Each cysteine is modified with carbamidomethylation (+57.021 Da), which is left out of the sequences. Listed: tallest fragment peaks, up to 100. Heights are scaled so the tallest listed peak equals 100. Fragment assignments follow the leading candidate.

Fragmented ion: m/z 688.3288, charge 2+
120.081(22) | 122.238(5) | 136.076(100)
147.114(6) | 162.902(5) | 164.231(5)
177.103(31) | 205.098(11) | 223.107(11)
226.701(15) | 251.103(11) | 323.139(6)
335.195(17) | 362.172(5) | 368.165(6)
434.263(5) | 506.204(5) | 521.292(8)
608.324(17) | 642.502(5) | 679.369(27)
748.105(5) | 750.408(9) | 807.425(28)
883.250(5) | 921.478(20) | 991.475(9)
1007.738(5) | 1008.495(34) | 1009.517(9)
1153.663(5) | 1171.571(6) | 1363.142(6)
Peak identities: immonium Y = 136.076, y11 = 1008.495, a2 = 177.103, y9 = 807.425, y7 = 679.369, immonium F = 120.081, y10 = 921.478, y6 = 608.324, y3 = 335.195, internal YS-28 = 223.107, b2 = 205.098, internal YS = 251.103, y8 = 750.408, y11-17 = 991.475, y5 = 521.292, y12 = 1171.571, y1 = 147.114, b3 = 368.165, y4 = 434.263
Interpretation: GFYSNGAASSVSTK
P(correct): 0.99
Modifications: none
Chemical formula: C59H90N16O22
Calculated mass: 1374.6416 Da
Precursor mass error: +1.1 ppm
Intensity explained: 81%
Backbone bonds with an ion: 11 of 13
Protein match: Replication factor C subunit 1 (RFC1, P35251)
Protein's organism: Homo sapiens
Order not fixed by the main ion series: G1-F2, S12-T13

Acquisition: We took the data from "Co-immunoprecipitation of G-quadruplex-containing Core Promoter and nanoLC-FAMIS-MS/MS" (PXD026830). Sampled organism(s): Homo sapiens. Sample details: strain: HEK293T; material: nuclear extract; extract: pull-down with biotinylated G4-containing core promoter DNA; treatment: vehicle (DMSO). Digested with trypsin. The fragmentation method was HCD, and the measurements were made on Orbitrap Exploris 480.